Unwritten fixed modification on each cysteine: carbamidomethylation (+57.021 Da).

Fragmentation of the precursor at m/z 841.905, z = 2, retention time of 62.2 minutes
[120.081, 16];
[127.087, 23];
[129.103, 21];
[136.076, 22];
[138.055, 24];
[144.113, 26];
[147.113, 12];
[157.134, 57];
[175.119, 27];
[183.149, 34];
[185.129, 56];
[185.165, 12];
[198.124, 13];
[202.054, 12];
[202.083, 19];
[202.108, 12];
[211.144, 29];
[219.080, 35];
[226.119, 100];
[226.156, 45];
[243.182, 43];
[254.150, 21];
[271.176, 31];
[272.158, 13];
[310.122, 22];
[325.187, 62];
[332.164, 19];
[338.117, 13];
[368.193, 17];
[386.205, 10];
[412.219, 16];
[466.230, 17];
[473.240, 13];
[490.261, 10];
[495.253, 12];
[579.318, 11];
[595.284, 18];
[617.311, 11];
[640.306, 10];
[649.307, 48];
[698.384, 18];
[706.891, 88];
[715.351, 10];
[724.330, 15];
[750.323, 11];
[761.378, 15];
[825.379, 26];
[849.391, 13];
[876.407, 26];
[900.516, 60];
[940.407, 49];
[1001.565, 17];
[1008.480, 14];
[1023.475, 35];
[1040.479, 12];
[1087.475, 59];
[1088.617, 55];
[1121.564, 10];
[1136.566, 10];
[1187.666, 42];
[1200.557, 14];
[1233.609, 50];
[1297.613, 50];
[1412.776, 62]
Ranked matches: {"ALSNPLFDTQ(deam)TTAM(ox)R": "very strong"}
PTMs: deamidation on Q10 and oxidation on M14 | Formula: C71H115N19O26S | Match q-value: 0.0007 | Protein's organism: Ectocarpus siliculosus | Neutral mass: 1681.795 Da | Residues the ladder does not order: A1-L2, T11-M14
Annotation: {"175.119": "y1", "595.284": "y5", "724.330": "y6", "825.379": "y7", "940.407": "y8", "1087.475": "y9", "1200.557": "y10", "1297.613": "y11", "649.307": "y11 2+", "185.129": "b2", "272.158": "b3", "386.205": "b4", "761.378": "y7-CH4SO", "876.407": "y8-CH4SO", "1023.475": "y9-CH4SO", "1136.566": "y10-CH4SO", "1233.609": "y11-CH4SO", "617.311": "y11-CH4SO 2+", "640.306": "y11-H2O 2+", "254.150": "b3-H2O", "368.193": "b4-H2O", "466.230": "b5-NH3", "579.318": "b6-NH3", "157.134": "a2", "325.187": "int(NPL)", "412.219": "int(LSNP)", "473.240": "int(PLFD)", "120.081": "imm. F"}

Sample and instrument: The sample originates from Ectocarpus siliculosus. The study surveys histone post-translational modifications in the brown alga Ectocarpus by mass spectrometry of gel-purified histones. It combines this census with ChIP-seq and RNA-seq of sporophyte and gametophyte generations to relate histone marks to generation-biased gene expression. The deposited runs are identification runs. Conditions of this sample: strain: Ec32; material: histones from isolated nuclei; extract: acid-extracted histones, SDS-PAGE gel band, protease digest. Digestion enzyme: trypsin. The instrument in this experiment was Q Exactive HF-X; ions were fragmented by HCD.